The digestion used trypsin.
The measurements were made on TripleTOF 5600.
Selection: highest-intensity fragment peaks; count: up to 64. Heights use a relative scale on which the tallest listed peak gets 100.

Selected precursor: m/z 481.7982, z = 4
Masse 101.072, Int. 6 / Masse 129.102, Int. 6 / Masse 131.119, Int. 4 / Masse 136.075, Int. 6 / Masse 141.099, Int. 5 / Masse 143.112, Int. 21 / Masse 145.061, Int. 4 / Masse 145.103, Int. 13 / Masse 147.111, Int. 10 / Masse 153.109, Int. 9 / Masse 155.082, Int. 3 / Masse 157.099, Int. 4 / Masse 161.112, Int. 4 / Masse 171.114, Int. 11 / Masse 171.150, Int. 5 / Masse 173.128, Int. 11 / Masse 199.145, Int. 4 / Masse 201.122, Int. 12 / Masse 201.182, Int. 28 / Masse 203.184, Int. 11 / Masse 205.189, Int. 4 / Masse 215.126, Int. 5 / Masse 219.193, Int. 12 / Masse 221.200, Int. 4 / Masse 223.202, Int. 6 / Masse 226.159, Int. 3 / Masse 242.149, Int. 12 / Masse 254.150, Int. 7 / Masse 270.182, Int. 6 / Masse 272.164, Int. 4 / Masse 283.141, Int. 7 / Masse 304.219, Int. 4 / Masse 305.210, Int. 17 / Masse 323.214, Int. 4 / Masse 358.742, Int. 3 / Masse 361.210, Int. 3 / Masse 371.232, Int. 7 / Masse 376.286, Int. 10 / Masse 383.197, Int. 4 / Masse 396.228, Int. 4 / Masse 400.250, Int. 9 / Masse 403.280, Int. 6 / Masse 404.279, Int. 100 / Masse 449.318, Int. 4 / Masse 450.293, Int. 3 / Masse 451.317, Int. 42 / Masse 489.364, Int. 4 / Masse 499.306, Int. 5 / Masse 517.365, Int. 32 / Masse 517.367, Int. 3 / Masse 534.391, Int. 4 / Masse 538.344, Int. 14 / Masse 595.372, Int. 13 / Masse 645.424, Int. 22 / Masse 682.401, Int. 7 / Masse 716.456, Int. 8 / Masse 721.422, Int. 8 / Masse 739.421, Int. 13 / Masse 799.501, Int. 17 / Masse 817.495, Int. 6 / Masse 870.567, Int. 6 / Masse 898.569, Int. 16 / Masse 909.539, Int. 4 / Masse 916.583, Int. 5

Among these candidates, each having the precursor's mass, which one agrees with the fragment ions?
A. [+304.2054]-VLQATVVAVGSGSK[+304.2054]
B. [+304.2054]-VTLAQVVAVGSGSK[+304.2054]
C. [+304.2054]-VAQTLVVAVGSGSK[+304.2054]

It's A: [+304.2054]-VLQATVVAVGSGSK[+304.2054].

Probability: 99%
Labelled peaks: 101.072 imm(Q), 145.061 internal GS, 171.114 internal VA, 171.150 internal VV-CO, 173.128 internal TV-CO, 199.145 internal VV, 201.122 internal TV, 226.159 y1++, 242.149 internal LQ, 270.182 internal VVA, 305.210 tag ion, 361.210 y5-H2O++, 376.286 a1, 404.279 b1, 451.317 y1, 489.364 a2, 517.365 b2, 538.344 y2, 595.372 y3, 645.424 b3, 682.401 y4, 716.456 b4, 721.422 y5-H2O, 739.421 y5, 799.501 b5-H2O, 817.495 b5, 898.569 b6-H2O, 909.539 y7, 916.583 b6